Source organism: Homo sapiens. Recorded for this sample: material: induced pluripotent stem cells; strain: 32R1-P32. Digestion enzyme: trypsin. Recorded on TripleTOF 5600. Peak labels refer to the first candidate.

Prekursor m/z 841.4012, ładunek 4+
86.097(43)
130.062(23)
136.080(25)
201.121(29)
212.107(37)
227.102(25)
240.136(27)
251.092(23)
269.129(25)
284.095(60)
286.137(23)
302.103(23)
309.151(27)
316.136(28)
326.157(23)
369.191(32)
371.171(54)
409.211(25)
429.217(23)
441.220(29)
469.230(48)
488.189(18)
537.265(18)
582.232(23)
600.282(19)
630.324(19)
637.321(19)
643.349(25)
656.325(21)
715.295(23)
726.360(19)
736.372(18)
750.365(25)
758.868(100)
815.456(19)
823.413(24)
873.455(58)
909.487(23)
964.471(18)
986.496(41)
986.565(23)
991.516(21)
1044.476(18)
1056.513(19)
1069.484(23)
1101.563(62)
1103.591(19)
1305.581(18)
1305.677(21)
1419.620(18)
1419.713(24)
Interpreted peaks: 86.097 is imm. L/I | 269.129 is internal PNG | 284.095 is b3-H2O | 302.103 is b3 | 429.217 is internal IEW | 469.230 is internal PEIE | 643.349 is y5 | 736.372 is b7-H2O | 750.365 is y13-NH3(2+) | 758.868 is y13(2+) | 873.455 is y7 | 1069.484 is b9 | 1101.563 is y9 | 1305.677 is y11 | 1419.713 is y12
Plausible peptides:
1. EGDIPEIEWWDSYIIPNGFDLTEENPKR, probability 90%
Mods: none
Chemical formula: C153H220N36O50
Monoisotopic mass: 3361.5779 Da
Bonds covered: 8 of 27
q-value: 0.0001
Source protein: U4/U6 small nuclear ribonucleoprotein Prp3 (PRPF3, O43395)
Organism: Homo sapiens